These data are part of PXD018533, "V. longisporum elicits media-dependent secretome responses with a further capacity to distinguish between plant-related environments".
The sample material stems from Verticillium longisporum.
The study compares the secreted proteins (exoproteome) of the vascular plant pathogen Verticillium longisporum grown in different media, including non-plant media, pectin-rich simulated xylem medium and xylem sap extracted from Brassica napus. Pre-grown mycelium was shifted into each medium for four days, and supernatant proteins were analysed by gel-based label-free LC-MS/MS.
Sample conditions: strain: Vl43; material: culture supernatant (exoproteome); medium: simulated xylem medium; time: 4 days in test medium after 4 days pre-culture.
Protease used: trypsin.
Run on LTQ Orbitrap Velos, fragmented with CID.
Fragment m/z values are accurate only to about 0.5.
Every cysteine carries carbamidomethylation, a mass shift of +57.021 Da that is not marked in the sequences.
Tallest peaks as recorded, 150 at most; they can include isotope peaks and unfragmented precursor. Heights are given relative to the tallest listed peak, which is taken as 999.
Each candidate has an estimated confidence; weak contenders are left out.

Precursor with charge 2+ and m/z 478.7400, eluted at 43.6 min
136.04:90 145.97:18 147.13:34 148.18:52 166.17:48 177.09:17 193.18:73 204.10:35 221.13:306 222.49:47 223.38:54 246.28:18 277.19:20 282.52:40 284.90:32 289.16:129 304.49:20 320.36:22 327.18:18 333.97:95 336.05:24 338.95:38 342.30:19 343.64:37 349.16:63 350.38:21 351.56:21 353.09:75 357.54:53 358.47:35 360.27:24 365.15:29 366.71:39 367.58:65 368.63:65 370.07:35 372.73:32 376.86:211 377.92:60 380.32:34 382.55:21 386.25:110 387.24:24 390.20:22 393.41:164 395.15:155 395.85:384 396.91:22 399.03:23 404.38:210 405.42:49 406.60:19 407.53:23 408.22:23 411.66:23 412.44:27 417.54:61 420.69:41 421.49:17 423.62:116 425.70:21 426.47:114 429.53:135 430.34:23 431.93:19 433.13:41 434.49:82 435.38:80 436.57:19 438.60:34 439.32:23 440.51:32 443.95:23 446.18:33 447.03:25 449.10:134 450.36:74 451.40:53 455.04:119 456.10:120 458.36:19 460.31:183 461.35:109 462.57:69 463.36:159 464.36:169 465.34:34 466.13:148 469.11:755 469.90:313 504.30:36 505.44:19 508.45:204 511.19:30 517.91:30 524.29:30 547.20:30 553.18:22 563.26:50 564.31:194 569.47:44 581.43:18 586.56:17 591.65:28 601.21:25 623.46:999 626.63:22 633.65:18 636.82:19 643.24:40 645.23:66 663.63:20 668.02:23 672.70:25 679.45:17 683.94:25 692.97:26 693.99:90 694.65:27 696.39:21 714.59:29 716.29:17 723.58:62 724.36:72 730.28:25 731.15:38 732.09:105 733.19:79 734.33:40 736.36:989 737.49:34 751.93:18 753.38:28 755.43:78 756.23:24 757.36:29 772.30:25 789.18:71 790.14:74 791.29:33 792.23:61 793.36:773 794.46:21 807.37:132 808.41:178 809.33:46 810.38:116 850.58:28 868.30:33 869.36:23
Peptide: YGIDN(+0.98)FVK
Confidence in the match: firm
Alternatives: n/a
Modified residues: deamidation on N5
Elemental formula: C45H65N9O14
Calculated mass: 955.4651 Da
Precursor mass error: +0.4 ppm
Bond coverage: 6 of 7
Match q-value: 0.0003
Marked peaks:
y1	147.13
y3	393.41
y4	508.45
y5	623.46
y6	736.36
y7	793.36
b2	221.13
b3	333.97
b4	449.10
b5	564.31
b7	810.38
y6 M+1	737.49
y7 M+1	794.46